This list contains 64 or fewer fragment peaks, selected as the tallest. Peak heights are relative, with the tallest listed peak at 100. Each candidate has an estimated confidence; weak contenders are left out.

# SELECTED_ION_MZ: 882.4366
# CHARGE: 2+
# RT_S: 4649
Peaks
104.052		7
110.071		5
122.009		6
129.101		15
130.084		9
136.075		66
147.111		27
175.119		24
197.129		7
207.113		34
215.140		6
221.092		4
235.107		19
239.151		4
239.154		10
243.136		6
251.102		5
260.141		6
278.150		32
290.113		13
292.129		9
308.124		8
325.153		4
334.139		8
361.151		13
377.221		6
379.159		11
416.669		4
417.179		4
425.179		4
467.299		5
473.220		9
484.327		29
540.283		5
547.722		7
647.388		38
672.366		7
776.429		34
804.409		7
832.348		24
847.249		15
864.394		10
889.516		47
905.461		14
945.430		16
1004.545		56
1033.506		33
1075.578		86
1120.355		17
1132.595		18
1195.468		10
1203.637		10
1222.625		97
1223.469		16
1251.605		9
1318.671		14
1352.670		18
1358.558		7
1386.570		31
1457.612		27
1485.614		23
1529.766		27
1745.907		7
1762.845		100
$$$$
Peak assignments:
175.119 → y(1) +R
484.327 → y(4) +PLV
647.388 → y(5) +Y
776.429 → y(6) +E
889.516 → y(7) +L
1004.545 → y(8) +D
1075.578 → y(9) +A
1529.766 → y(13)
235.107 → b(2) +AY
292.129 → b(3) +G
379.159 → b(4) +S
467.299 → y(4)-NH3
361.151 → b(4)-H2O
207.113 → a(2)
215.140 → LE-CO internal
221.092 → YG internal
243.136 → LE internal
251.102 → SY internal
290.113 → YGS-H2O internal
308.124 → YGS internal
334.139 → FAD internal
136.075 → imm Y
Rank 1: AYGSYFADLEYPLVR, confident
Mods: none; Elemental formula: C84H118N18O24; Error: +1.1 ppm; Observed mass: 1762.859 Da; Residues the ladder does not order: A1-Y2, Y5-F6, P12-V14

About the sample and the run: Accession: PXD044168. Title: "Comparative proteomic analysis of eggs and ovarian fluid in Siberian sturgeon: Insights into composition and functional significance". The material is from Acipenser baerii. Digestion enzyme: trypsin. Data acquired on Orbitrap Exploris 480.